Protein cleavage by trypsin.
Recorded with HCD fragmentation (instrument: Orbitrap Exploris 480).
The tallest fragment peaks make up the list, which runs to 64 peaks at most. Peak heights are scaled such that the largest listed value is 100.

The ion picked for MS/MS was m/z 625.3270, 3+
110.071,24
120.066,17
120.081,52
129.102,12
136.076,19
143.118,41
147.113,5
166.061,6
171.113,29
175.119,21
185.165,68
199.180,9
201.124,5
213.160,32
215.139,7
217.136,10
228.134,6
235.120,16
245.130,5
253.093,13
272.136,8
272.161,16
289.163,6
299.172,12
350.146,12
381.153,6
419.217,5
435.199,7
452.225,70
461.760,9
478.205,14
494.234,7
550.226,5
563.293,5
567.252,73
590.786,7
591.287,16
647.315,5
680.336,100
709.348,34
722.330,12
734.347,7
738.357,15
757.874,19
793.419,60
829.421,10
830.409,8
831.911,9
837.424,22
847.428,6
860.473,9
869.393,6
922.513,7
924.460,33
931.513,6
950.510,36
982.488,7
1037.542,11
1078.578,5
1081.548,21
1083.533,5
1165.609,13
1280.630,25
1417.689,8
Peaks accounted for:
- y1 +R, 175.119
- y2 +N, 289.163
- y3 +Y, 452.225
- y4 +D, 567.252
- y5 +L, 680.336
- y6 +I, 793.419
- y7 +M, 924.460
- y8 +L, 1037.542
- y9 +Q, 1165.609
- y10 +D, 1280.630
- y11 +H, 1417.689
- y11^2, 709.348
- y12^2 +P, 757.874
- b2 +VL, 213.160
- b7, 837.424
- b7^2, 419.217
- b8 +L, 950.510
- b9 +M, 1081.548
- y2-17, 272.136
- y3-17, 435.199
- y4-17, 550.226
- a2, 185.165
- a8, 922.513
- PH internal, 235.120
- FP internal, 245.130
- HD internal, 253.093
- PHD internal, 350.146
- HDQ internal, 381.153
- PHDQ internal, 478.205
- HDQL internal, 494.234
- PHDQL internal, 591.287
- PHDQLM internal, 722.330
- H immonium, 110.071
- F immonium, 120.081
- Y immonium, 136.076
Top hit: VLFPHDQLMILDYNR
Estimated probability: 99%
Modifications: none
Elemental formula: C86H132N22O23S
Calculated monoisotopic mass: 1872.9556 Da
Mass error: +1.9 ppm
Cleavages seen: 13 of 14
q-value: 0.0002
Protein: DUF1015 family protein (GQ588_01345, A0A857DFU2)
Organism: Dehalobacter restrictus
Residues whose order the peaks leave open: V1-L2